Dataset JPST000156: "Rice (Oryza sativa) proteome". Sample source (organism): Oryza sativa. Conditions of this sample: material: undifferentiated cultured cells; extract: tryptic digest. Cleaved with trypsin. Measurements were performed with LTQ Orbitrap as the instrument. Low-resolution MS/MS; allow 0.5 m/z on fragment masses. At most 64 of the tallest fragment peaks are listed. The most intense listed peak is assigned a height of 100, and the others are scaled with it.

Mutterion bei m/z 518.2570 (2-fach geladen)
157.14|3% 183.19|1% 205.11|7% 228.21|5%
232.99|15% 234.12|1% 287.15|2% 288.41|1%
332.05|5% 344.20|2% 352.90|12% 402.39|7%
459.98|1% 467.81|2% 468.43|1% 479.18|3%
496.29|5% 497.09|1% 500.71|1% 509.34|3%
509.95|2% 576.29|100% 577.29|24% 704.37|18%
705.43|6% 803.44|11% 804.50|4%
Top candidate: TMVKPGC(+57.02)SR (0.99)
Monoisotopic mass: 1034.5001 Da; Precursor mass error: -0.6 ppm; Bond coverage: 4 of 8; Protein match: Pyrophosphate--fructose 6-phosphate 1-phosphotransferase subunit alpha (P0410E11.122, B9G0G9); Species: Oryza sativa; Residues whose order the peaks leave open: T1-M2, G6-R9
Peak assignments: 157.14 y1-H2O, 205.11 a2, 232.99 b2, 332.05 b3, 352.90 y6(2+), 402.39 y7(2+), 479.18 y4, 509.34 p-H2O(2+), 576.29 y5, 577.29 y5 13C, 704.37 y6, 705.43 y6 13C, 803.44 y7, 804.50 y7 13C